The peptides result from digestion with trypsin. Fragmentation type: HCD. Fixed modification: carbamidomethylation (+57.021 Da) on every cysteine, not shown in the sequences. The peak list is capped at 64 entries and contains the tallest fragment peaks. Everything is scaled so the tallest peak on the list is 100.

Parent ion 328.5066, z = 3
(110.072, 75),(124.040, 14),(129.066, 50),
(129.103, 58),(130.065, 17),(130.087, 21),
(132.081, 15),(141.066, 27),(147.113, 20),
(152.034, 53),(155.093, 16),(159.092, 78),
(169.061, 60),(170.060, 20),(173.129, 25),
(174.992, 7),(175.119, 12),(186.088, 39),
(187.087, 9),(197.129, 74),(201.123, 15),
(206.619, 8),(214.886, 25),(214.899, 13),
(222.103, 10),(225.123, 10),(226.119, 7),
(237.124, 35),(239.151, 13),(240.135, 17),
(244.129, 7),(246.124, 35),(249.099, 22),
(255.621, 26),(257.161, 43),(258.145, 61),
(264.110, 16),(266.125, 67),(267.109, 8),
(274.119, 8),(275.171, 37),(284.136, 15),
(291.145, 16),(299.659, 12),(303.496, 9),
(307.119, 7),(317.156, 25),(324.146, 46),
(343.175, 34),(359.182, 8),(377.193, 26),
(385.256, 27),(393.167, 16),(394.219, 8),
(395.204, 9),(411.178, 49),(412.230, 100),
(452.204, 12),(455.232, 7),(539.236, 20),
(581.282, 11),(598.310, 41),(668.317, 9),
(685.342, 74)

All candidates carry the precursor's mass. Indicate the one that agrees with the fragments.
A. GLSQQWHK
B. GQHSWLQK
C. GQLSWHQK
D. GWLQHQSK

The peptide is GQLSWHQK (C).

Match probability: 99%
Peak identities:
y1 147.113
y2 275.171
y3 412.230
y3++ 206.619
y4 598.310
y4++ 299.659
y5 685.342
y5++ 343.175
b2 186.088
y1-H2O 129.103
y1-NH3 130.087
y2-H2O 257.161
y2-NH3 258.145
y3-H2O 394.219
y3-NH3 395.204
y4-NH3 581.282
y4-NH3++ 291.145
y5-NH3 668.317
y7-NH3++ 455.232
b2-NH3 169.061
int. LS-CO 173.129
int. LS 201.123
int. SW-CO 246.124
int. HQ 266.125
int. SW 274.119
int. WH 324.146
int. SWH-H2O 393.167
int. SWH 411.178
int. WHQ 452.204
int. SWHQ 539.236
Imm-H 110.072
Imm-W 159.092